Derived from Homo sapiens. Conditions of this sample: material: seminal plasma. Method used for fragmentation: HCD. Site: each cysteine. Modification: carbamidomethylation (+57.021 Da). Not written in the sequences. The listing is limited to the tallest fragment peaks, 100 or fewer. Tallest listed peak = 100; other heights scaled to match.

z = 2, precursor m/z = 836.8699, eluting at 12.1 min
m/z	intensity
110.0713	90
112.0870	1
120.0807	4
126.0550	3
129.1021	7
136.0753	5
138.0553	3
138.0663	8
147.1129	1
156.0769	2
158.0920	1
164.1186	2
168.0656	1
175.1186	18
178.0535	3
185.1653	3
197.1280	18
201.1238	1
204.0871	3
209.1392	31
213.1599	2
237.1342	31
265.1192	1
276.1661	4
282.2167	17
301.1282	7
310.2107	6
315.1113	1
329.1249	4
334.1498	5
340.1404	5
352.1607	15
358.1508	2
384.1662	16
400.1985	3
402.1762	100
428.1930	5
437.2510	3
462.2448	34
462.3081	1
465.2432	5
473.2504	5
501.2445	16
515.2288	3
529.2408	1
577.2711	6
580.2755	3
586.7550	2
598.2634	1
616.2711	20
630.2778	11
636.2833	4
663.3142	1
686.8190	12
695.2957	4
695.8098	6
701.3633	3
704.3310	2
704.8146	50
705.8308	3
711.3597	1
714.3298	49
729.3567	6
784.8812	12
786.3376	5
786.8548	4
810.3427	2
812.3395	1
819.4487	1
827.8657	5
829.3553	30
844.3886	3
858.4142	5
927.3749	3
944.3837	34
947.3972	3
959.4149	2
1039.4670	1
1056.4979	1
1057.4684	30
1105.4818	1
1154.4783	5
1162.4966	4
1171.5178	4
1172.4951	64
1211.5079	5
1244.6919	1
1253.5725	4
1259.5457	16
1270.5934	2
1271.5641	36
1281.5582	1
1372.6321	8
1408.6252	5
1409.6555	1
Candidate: TYHVDIN[+0.9840]DHDWTR (prob. 99%)
Monoisotopic mass: 1671.7277 Da
Peak identities:
110.07,H immonium
112.09,R-NH3 immonium
136.08,Y immonium
158.09,y(1)-NH3
175.12,y(1)
209.14,internal HV-CO
237.13,internal HV
265.12,b(2)
276.17,y(2)
301.13,internal YH
352.16,internal HVD
384.17,b(3)-H2O
400.20,internal YHV
402.18,b(3)
462.24,y(3)
465.24,internal HVDI
473.25,a(4)
501.24,b(4)
529.24,y(8)^2
577.27,y(4)
586.76,y(9)^2
598.26,b(5)-H2O
616.27,b(5)
636.28,y(10)^2
695.81,y(11)-H2O^2
701.36,a(6)
704.81,y(11)^2
714.33,y(5)
729.36,b(6)
827.87,prec-H2O^2
829.36,y(6)
844.39,b(7)
944.38,y(7)
959.41,b(8)
1039.47,y(8)-H2O
1057.47,y(8)
1154.48,y(9)-H2O
1172.50,y(9)
1271.56,y(10)
1408.63,y(11)